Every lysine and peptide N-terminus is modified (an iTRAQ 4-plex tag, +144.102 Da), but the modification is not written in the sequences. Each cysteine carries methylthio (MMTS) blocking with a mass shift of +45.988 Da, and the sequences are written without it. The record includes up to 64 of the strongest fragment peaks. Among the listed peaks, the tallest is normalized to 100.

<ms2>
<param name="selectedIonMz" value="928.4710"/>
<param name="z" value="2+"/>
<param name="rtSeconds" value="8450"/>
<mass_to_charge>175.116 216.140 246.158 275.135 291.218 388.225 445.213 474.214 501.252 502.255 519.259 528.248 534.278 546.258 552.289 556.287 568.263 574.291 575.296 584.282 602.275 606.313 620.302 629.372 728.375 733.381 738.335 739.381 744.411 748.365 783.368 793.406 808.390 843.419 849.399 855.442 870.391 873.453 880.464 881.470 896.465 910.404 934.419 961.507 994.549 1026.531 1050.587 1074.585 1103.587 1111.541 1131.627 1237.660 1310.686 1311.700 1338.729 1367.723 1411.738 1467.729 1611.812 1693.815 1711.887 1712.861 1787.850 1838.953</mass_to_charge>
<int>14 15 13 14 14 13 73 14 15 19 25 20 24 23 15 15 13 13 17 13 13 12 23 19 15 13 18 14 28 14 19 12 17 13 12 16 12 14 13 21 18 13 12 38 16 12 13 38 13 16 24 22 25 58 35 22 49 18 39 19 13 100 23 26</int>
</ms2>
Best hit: ANDTPYGLAAYLWTR - 0.90
Modifications: only the fixed ones; Formula: C83[13C]3H126N21[15N]O24; Calculated monoisotopic mass: 1854.9386 Da; Matched intensity: 17%; Protein: NAD-dependent succinate-semialdehyde dehydrogenase (DN052_00685, A0A2W1K4L4); Residues: 398-412; Precursor neutral mass: 1854.927 Da
Matched peaks: 445.213: b(3) | 1411.738: y(12) | 1310.686: y(11) | 546.258: b(4) | 528.248: b(4)-H2O | 175.116: y(1) | 880.464: y(7) | 1050.587: y(9)

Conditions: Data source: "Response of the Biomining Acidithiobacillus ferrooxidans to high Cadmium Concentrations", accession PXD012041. Sample species: Acidithiobacillus ferrooxidans ATCC 53993. The proteins underwent trypsin digestion. The mass spectrometer used for acquisition was TripleTOF 5600.